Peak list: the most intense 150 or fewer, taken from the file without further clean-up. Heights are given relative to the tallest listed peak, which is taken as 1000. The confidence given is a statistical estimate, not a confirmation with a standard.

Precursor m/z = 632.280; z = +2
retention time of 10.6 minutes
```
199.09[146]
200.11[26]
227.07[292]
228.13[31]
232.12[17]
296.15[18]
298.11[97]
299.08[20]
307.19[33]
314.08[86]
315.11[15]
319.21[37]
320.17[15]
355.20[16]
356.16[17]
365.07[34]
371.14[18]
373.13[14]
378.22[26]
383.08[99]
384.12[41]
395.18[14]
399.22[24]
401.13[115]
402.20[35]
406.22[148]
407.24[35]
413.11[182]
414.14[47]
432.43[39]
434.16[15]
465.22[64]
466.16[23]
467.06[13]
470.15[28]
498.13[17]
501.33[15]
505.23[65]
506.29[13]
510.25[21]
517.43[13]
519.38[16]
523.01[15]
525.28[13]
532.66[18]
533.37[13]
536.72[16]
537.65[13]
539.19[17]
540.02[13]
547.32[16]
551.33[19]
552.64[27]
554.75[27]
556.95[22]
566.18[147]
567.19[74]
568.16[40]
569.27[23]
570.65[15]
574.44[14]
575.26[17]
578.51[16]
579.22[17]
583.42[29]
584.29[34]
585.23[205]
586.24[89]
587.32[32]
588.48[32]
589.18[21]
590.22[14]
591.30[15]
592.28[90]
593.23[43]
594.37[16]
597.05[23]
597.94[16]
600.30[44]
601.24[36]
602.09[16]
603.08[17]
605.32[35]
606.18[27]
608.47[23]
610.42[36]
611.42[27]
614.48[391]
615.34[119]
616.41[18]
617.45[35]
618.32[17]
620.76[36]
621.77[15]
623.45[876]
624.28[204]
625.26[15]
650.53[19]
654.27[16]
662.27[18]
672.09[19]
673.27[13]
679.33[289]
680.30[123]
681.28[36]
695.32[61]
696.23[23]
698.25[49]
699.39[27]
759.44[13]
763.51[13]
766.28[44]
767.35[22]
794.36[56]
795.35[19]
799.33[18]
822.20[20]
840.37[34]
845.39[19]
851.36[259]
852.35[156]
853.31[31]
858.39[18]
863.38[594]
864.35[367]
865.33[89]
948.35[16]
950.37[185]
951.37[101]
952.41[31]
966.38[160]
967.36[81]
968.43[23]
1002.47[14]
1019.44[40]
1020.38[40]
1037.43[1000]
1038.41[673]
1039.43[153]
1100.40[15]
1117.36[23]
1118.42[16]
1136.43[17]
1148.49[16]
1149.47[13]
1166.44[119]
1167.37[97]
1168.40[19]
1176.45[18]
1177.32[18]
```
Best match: PESSPAETSAC[Carbamidomethyl]K (firm, 99%)
Modifications: carbamidomethylation on C11 | Calculated mass: 1262.5449 Da | Share of listed intensity explained: 51% | Backbone bonds with an ion: 11 of 11
Peak assignments: 199.09 -> a2, 227.07 -> b2, 307.19 -> y2, 314.08 -> b3, 378.22 -> y3, 383.08 -> b4-H2O, 401.13 -> b4, 402.20 -> b4 M+1, 465.22 -> y4, 466.16 -> y4 M+1, 470.15 -> a5, 566.18 -> y5, 623.45 -> p-H2O^2, 695.32 -> y6, 696.23 -> y6 M+1, 698.25 -> b7, 699.39 -> b7 M+1, 766.28 -> y7, 767.35 -> y7 M+1, 863.38 -> y8, 864.35 -> y8 M+1, 950.37 -> y9, 951.37 -> y9 M+1, 1019.44 -> y10-H2O, 1037.43 -> y10, 1038.41 -> y10 M+1, 1117.36 -> b11, 1118.42 -> b11 M+1, 1166.44 -> y11, 1167.37 -> y11 M+1

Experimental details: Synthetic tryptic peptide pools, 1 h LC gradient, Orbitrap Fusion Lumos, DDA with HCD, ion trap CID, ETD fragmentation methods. Recorded for this sample: run type: standard; material: synthetic tryptic peptide pool. Fragmentation = CID. Expect fragment mass errors of up to 0.5 m/z. The peptides are synthetic standards.